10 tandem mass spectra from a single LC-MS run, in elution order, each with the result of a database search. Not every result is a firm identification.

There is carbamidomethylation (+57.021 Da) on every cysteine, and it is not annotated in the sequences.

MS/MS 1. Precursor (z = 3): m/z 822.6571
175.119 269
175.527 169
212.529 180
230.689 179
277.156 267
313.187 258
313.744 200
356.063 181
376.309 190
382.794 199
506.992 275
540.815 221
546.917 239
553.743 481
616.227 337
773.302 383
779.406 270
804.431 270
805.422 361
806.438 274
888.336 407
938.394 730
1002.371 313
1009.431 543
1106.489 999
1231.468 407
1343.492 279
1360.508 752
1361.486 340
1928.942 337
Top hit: ERQEDDDNNDEPAGGSEMGESGK - probable
Backbone bonds with an ion: 7 of 22
What each peak is:
y12++ 553.743
b10++ 616.227
b6 773.302
b7 888.336
y10 938.394
b8 1002.371
y11 1009.431
y12 1106.489
b10 1231.468
b11 1360.508

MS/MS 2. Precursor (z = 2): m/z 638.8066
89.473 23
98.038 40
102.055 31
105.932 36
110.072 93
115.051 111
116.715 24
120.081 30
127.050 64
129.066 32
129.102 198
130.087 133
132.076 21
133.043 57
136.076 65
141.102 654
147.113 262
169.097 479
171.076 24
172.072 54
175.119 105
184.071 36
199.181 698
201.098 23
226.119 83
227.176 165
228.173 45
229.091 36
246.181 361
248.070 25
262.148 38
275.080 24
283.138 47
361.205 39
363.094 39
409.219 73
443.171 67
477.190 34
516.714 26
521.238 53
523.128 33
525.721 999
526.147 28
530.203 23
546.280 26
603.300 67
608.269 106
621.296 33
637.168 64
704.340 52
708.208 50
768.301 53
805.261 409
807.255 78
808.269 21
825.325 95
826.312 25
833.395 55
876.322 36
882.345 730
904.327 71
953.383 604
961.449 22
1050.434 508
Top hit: IIPAGGCSCDVK - secure
Backbone bonds with an ion: 10 of 11
What each peak is:
internal GG 115.051
internal AG 129.066
y1-H2O 129.102
y1-NH3 130.087
imm(C(cam)) 133.043
internal PA-CO 141.102
y1 147.113
internal PA 169.097
a2 199.181
internal PAG 226.119
b2 227.176
y2-H2O 228.173
y2 246.181
internal CS 248.070
internal GGC 275.080
internal PAGG 283.138
y3 361.205
internal SCD 363.094
internal PAGGC 443.171
y9++ 477.190
y10-H2O++ 516.714
y4 521.238
internal CSCD 523.128
y10++ 525.721
internal PAGGCS 530.203
y5 608.269
y6 768.301
y7 825.325
y8 882.345
y9 953.383
y10 1050.434

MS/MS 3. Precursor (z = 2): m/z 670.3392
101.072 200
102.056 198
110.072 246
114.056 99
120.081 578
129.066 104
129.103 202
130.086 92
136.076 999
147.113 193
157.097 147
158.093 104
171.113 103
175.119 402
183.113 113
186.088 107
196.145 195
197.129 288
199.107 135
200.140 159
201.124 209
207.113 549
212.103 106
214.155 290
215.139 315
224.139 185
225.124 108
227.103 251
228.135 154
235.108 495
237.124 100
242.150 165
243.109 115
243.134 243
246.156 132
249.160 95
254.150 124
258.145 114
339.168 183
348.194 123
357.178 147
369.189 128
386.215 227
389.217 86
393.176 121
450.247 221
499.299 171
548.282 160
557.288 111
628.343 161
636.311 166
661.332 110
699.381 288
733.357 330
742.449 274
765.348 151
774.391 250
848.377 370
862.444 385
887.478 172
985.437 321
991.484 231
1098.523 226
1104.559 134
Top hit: QLIGYEADFQR - probable
Backbone bonds with an ion: 6 of 10
What each peak is:
a1 101.072
imm(E) 102.056
imm(F) 120.081
imm(Y) 136.076
y1-NH3 158.093
y1 175.119
a2 214.155
b2-H2O 224.139
b2-NH3 225.124
b2 242.150
y3 450.247
y5 636.311
prec-H2O++ 661.332
y6 765.348
y8 985.437
y9 1098.523
Likely also present: AYLEYAELPNR/2 at m/z 669.84, with b2 235.108, b3 348.194, y3 386.215, y4 499.299, y5 628.343, y6 699.381, y7 862.444, y8 991.484

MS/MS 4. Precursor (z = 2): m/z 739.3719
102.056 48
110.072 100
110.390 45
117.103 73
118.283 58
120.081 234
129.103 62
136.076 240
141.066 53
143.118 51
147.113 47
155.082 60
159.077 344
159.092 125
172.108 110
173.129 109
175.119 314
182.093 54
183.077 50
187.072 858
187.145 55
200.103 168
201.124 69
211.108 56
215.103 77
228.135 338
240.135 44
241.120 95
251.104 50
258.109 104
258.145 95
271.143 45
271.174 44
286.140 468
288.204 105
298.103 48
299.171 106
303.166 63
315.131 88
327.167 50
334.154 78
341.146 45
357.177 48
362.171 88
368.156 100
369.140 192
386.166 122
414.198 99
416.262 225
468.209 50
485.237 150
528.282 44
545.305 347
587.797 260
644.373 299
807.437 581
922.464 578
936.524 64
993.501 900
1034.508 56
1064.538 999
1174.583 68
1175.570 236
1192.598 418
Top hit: DAVQAADYVEQLR - secure
Backbone bonds with an ion: 11 of 12
What each peak is:
imm(E) 102.056
imm(Y) 136.076
a2 159.077
internal QA-CO 172.108
y1 175.119
b2 187.072
internal QA 200.103
internal VQ 228.135
internal EQ 258.109
a3 258.145
internal QAA 271.143
y2-NH3 271.174
b3 286.140
y2 288.204
internal AVQ 299.171
internal VEQ 357.177
internal QAAD 386.166
b4 414.198
y3 416.262
b5-NH3 468.209
b5 485.237
y4-NH3 528.282
y4 545.305
y10-H2O++ 587.797
y5 644.373
y6 807.437
y7 922.464
y8 993.501
y9 1064.538
y10-H2O 1174.583
y10-NH3 1175.570
y10 1192.598

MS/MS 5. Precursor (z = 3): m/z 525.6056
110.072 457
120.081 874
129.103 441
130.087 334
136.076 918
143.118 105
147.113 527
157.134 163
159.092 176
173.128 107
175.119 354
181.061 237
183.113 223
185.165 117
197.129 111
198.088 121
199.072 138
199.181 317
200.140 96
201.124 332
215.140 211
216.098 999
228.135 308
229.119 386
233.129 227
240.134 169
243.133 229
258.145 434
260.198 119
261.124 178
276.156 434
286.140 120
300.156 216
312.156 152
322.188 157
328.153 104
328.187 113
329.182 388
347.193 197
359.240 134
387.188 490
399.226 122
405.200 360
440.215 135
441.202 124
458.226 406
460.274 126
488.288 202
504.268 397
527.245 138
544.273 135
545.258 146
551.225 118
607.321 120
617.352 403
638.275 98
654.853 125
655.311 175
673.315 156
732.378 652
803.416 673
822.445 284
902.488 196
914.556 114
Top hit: SQLESQVADLVEEK - secure
Backbone bonds with an ion: 12 of 13
What each peak is:
y1-H2O 129.103
y1-NH3 130.087
y1 147.113
b2-H2O 198.088
b2-NH3 199.072
internal QV-CO 200.140
internal DL-CO 201.124
internal LE-CO 215.140
b2 216.098
internal QV 228.135
internal DL 229.119
internal LE 243.133
y2-H2O 258.145
y2 276.156
internal VAD 286.140
internal ADL 300.156
b3-NH3 312.156
internal DLV 328.187
b3 329.182
y3-H2O 387.188
internal VADL 399.226
y3 405.200
b4-H2O 440.215
b4-NH3 441.202
b4 458.226
y4 504.268
b5-H2O 527.245
b5 545.258
y5 617.352
b6-H2O 655.311
b6 673.315
y6 732.378
y7 803.416
y8 902.488

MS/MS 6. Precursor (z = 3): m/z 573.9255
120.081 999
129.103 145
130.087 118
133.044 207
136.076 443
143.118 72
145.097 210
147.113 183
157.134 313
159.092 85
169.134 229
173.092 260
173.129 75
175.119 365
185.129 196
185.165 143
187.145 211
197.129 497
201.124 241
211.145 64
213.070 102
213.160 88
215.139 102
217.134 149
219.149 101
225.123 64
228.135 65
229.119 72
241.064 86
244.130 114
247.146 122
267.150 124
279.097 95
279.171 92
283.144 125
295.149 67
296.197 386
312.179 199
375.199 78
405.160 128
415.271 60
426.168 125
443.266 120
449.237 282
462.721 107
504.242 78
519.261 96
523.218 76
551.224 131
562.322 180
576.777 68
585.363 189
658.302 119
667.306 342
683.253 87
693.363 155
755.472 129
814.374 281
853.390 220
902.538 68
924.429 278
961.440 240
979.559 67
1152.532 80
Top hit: CPFYDIACMLHHR - secure
Backbone bonds with an ion: 10 of 12
What each peak is:
imm(F) 120.081
a1 133.044
imm(Y) 136.076
y1 175.119
y3++ 225.123
y2-NH3 295.149
y2 312.179
b3 405.160
internal FYD 426.168
y3 449.237
y7++ 462.721
y8++ 519.261
internal PFYD 523.218
y4 562.322
y9++ 576.777
y10++ 658.302
b5 683.253
y5 693.363
y6 853.390
y7 924.429
y9 1152.532
Likely also present: ALFFYEAER/2 at m/z 573.29, with b2 185.129, y3 375.199, y4 504.242, y5 667.306, y6 814.374, y7 961.440

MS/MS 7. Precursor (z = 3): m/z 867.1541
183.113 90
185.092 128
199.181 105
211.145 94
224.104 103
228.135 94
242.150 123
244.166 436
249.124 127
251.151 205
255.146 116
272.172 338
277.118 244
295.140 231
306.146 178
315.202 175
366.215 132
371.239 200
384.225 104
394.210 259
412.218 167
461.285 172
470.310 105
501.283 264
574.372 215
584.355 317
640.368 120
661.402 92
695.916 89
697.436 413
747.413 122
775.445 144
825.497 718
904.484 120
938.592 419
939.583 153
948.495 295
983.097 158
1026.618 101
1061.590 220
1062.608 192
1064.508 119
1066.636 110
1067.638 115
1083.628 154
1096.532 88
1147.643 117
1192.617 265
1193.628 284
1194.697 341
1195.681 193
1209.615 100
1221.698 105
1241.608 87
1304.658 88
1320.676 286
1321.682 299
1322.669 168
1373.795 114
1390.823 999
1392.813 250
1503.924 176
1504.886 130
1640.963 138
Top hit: SAFENSPLIHLPVGAQIQLNVVPR - secure
Backbone bonds with an ion: 13 of 23
What each peak is:
internal SP 185.092
internal PL 211.145
internal LN 228.135
internal QI 242.150
internal FE-CO 249.124
internal IH 251.151
y2-NH3 255.146
y2 272.172
internal FE 277.118
b3 306.146
y3 371.239
internal NSPL 412.218
y8-NH3++ 461.285
y4 470.310
internal PLIHL 574.372
y5 584.355
y13++ 695.916
y6 697.436
y7 825.497
y8 938.592
y9 1066.636
y9 isotope 1067.638
b10 1096.532
y21++ 1147.643
b11-NH3 1192.617
b11-NH3 isotope 1193.628
y11 1194.697
b11 1209.615
y13-NH3 1373.795
y13 1390.823
y14 1503.924
y15 1640.963

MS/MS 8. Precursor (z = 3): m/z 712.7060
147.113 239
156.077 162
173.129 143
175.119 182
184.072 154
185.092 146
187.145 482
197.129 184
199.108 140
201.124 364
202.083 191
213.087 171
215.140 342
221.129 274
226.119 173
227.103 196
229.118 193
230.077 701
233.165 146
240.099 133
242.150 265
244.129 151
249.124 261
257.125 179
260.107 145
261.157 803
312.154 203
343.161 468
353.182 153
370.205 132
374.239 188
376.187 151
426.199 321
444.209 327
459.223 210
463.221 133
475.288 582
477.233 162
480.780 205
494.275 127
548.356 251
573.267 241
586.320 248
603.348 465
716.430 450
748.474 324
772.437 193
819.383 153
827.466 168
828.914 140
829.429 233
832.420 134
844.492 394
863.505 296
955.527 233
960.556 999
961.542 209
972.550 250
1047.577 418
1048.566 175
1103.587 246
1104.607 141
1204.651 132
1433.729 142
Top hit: NDLTFLDLTMQQIQTLNK - secure
Backbone bonds with an ion: 13 of 17
What each peak is:
y1 147.113
internal LT-CO 187.145
internal LT-H2O 197.129
internal DL-CO 201.124
a2 202.083
internal LT 215.140
internal TF-CO 221.129
internal DL 229.118
b2 230.077
internal QI 242.150
y2-NH3 244.129
internal TF 249.124
internal QQ 257.125
internal MQ 260.107
y2 261.157
b3 343.161
y3 374.239
internal FLD 376.187
b4-H2O 426.199
b4 444.209
y4 475.288
internal DLTF 477.233
b5-H2O 573.267
y5-NH3 586.320
y5 603.348
y6 716.430
b7 819.383
y7-NH3 827.466
y7 844.492
y8-NH3 955.527
y8 972.550
y9 1103.587

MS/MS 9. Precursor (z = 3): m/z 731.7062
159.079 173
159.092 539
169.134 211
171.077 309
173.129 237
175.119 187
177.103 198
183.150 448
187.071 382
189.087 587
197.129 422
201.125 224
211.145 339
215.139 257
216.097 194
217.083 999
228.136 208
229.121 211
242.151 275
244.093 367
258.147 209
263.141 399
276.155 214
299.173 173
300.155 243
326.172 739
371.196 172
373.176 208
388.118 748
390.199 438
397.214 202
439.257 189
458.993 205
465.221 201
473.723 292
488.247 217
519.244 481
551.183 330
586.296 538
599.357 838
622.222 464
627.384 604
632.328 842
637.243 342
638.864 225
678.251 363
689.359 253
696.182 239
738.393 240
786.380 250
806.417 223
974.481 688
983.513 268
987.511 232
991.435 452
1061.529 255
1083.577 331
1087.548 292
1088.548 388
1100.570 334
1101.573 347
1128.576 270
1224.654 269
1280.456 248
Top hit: SEFSGEILTAAINEVIENEK - probable
Backbone bonds with an ion: 8 of 19
What each peak is:
a2 189.087
b2 217.083
y2-H2O 258.147
y2 276.155
internal AIN 299.173
internal GEI 300.155
y3-NH3 373.176
y3 390.199
y4 519.244
y5 632.328
b6 637.243
y8 974.481
y9 1087.548
y9 isotope 1088.548

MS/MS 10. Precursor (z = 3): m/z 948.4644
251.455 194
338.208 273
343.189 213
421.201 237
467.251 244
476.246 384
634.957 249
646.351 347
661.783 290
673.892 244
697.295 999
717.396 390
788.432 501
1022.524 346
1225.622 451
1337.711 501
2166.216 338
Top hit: YPWTSEQNMANAILTTYAAAVAEATR - uncertain
What each peak is:
y4 476.246
y6 646.351
y7 717.396
y8 788.432
y10 1022.524
y13 1337.711

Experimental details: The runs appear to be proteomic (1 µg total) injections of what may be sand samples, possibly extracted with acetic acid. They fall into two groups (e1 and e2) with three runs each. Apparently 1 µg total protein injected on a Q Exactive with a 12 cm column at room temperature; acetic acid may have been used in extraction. Proteins were proteolysed with trypsin. Fragmentation method: HCD.